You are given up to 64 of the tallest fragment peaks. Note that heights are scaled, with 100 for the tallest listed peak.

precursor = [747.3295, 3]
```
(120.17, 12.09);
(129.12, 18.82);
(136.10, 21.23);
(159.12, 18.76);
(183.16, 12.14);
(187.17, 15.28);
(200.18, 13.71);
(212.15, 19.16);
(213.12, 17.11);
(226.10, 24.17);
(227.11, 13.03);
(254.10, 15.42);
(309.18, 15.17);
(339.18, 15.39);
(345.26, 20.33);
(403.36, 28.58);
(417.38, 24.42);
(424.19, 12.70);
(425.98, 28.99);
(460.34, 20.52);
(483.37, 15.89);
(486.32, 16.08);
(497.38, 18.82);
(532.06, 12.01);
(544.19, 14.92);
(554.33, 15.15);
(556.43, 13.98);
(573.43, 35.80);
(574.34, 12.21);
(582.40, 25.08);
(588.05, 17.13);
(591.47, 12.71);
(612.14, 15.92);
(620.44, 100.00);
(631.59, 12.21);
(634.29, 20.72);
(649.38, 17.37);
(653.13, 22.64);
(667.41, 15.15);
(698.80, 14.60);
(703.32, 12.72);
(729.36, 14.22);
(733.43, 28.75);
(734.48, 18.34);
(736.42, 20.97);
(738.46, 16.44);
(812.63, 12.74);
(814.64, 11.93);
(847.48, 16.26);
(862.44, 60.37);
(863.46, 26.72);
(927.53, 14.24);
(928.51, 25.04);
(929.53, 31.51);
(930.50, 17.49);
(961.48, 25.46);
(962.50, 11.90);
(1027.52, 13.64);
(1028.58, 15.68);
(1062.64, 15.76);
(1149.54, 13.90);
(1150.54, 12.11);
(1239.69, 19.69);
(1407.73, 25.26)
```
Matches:
1) SHESLLS[Phospho]PC[Carbamidomethyl]STVEC[Carbamidomethyl]LDLGR 0.70
2) S[Phospho]HESLLSPC[Carbamidomethyl]STVEC[Carbamidomethyl]LDLGR 0.25
The site of the modification is ambiguous.
Protein match: Ras GTPase-activating protein nGAP (RASAL2, Q9UJF2)
Organism: Homo sapiens
Precursor neutral mass: 2238.967 Da
Assignments (first sequence): y3 (345.26), b8-H3PO4 2+ (417.38), y4 (460.34), b9-H3PO4 2+ (497.38), y9 2+ (532.06), b5 (554.33), y5 (573.43), y5 13C (574.34), b11-H3PO4 2+ (591.47), b6-H2O (649.38), b6 (667.41), y6 (733.43), b7-H3PO4 (736.42), y13-H3PO4 2+ (738.46), y7 (862.44), y7 13C (863.46), y8 (961.48), y8 13C (962.50), y9 (1062.64), y10 (1149.54), y10 13C (1150.54)

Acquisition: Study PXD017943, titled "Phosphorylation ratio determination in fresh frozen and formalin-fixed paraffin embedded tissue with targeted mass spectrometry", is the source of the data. Organism: Homo sapiens. Sample details: material: fresh frozen brain tissue; clinical group: normal brain. The experiment used Orbitrap Fusion Lumos as its mass spectrometer. MS2 resolution: low (0.5 m/z tolerance).